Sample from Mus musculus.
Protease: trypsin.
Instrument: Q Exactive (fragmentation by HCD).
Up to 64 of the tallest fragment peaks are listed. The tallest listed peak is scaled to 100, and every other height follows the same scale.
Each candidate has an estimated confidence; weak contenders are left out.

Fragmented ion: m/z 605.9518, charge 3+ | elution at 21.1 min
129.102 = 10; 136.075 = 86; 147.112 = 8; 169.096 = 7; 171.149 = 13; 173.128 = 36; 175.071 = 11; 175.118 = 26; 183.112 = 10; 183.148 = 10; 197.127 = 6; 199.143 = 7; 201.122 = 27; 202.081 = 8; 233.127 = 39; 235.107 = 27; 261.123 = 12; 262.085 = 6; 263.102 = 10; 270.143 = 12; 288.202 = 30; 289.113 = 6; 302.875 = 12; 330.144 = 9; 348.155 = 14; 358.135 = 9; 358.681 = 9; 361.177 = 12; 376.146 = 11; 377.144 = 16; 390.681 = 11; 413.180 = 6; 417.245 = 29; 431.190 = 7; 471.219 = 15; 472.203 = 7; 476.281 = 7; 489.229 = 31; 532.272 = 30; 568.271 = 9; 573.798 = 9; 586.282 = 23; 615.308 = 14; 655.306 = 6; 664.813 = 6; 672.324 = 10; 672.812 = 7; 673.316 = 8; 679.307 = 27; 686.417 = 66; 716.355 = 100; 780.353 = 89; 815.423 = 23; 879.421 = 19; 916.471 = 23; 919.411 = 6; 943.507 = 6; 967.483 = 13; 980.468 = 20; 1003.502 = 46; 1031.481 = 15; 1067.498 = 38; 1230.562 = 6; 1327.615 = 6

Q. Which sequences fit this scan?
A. ISSSNPYSTVTM[+15.9949]DELR
Confidence: secure, 99%

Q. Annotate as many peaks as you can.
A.
| m/z | ion |
|---|---|
| 136.075 | immonium Y |
| 173.128 | a2 |
| 175.071 | SS internal |
| 175.118 | y1 |
| 183.112 | b2-18 |
| 201.122 | b2 |
| 202.081 | SN internal |
| 233.127 | PY-28 internal |
| 261.123 | PY internal |
| 270.143 | b3-18 |
| 288.202 | y2 |
| 289.113 | SSN internal |
| 330.144 | PYS-18 internal |
| 348.155 | PYS internal |
| 358.681 | y6-64(2+) |
| 376.146 | SSSN internal |
| 390.681 | y6(2+) |
| 417.245 | y3 |
| 471.219 | b5-18 |
| 472.203 | b5-17 |
| 489.229 | b5 |
| 532.272 | y4 |
| 568.271 | b6-18 |
| 586.282 | b6 |
| 615.308 | y5-64 |
| 655.306 | y11-18(2+) |
| 679.307 | y5 |
| 716.355 | y6-64 |
| 780.353 | y6 |
| 815.423 | y7-64 |
| 879.421 | y7 |
| 916.471 | y8-64 |
| 919.411 | b9-18 |
| 980.468 | y8 |
| 1003.502 | y9-64 |
| 1067.498 | y9 |
| 1230.562 | y10 |
| 1327.615 | y11 |

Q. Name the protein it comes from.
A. Alpha-actinin-2 (Actn2, Q9JI91), residues 593 to 608.

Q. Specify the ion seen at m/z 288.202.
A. The annotation at m/z 288.202 is y2, which stands for the last 2 residues (LR), charge 1+.

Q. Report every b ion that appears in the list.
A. b2, b5 and b6.

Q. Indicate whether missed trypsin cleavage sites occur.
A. Count: 0.